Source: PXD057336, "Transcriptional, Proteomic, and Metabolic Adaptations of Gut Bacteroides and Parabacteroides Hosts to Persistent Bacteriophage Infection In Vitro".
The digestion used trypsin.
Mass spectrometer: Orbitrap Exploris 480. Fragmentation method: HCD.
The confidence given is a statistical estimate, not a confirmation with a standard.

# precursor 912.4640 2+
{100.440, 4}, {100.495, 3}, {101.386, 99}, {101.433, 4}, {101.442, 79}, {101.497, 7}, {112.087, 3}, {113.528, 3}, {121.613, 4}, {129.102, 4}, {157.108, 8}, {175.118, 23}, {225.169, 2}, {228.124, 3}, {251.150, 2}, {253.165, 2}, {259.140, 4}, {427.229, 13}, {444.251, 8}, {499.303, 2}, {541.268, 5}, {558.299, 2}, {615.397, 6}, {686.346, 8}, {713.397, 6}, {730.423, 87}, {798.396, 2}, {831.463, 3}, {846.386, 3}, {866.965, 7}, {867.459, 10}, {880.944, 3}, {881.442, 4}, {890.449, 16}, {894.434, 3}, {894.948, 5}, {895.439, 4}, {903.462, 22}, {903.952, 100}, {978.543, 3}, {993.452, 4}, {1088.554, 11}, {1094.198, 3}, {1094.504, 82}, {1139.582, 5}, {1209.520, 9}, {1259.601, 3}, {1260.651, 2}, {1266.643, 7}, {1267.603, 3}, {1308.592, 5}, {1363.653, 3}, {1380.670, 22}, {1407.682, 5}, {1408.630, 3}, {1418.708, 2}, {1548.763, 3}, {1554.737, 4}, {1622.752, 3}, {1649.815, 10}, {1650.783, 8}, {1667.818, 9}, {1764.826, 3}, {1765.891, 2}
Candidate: RLFVVDTFC(cam)GANPATR
Est. probability: 0.99
Competing matches: -
Chemical formula: C80H126N24O23S; Cleavages seen: 13 of 15; Protein match: Phosphoenolpyruvate carboxykinase (ATP) (pckA, A0A6N2V4I3); Position in protein: 110-125; Observed mass: 1822.913 Da; Order not fixed by the main ion series: G10-A11, P13-A14
Peak identities: precursor-NH3 2+ at 903.952, b6 at 730.423, y10 at 1094.504, y1 at 175.118, b12 at 1380.670, precursor-H2O 2+ at 903.462, y4-NH3 at 427.229, b15 at 1649.815, y11 at 1209.520, y15 at 1667.818, y7 at 686.346, y1-H2O at 157.108, y4 at 444.251, y15-NH3 at 1650.783, b11 at 1266.643, b5 at 615.397, b6-NH3 at 713.397, y12 at 1308.592, y13 at 1407.682, y5-NH3 at 541.268, y9 at 993.452, y14 at 1554.737, y2-NH3 at 259.140, b12-NH3 at 1363.653, b8 at 978.543, b14 at 1548.763, Imm-R-NH3 at 112.087, y8 at 846.386, b7 at 831.463, y5 at 558.299, b2-NH3 at 253.165, b4-NH3 at 499.303